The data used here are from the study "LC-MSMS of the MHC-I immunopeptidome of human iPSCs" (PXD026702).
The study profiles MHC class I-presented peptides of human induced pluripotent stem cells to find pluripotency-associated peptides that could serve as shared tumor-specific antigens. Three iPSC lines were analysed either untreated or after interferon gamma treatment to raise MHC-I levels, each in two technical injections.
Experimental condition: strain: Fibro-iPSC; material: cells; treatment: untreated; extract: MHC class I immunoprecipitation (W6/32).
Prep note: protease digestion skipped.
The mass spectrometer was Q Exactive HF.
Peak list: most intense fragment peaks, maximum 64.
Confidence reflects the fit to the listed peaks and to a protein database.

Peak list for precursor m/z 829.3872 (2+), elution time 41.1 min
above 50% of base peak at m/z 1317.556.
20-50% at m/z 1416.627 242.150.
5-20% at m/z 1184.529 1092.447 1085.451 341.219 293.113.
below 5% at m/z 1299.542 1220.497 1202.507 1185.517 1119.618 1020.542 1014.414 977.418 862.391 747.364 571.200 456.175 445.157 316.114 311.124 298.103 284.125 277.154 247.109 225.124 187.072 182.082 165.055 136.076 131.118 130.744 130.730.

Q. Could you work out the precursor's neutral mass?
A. With 1.00728 as the proton mass, (m/z − 1.00728) × 2 = 1656.760 Da.

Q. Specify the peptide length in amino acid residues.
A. It has 15 residues.

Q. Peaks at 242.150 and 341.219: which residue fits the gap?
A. The residue mass of valine (V) is 99.068, which matches the gap of 99.069.

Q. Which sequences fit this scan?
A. {"IQVPQDDDARTDAVD": "99%"}

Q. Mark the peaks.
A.
* 187.072 = int DA
* 225.124 = b2-17
* 242.150 = b2
* 341.219 = b3
* 456.175 = int PQDD
* 571.200 = int PQDDD
* 747.364 = y7
* 862.391 = y8
* 977.418 = y9
* 1092.447 = y10
* 1220.497 = y11
* 1299.542 = y12-18
* 1317.556 = y12
* 1416.627 = y13

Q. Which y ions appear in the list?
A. y7, y8, y9, y10, y11, y12 and y13.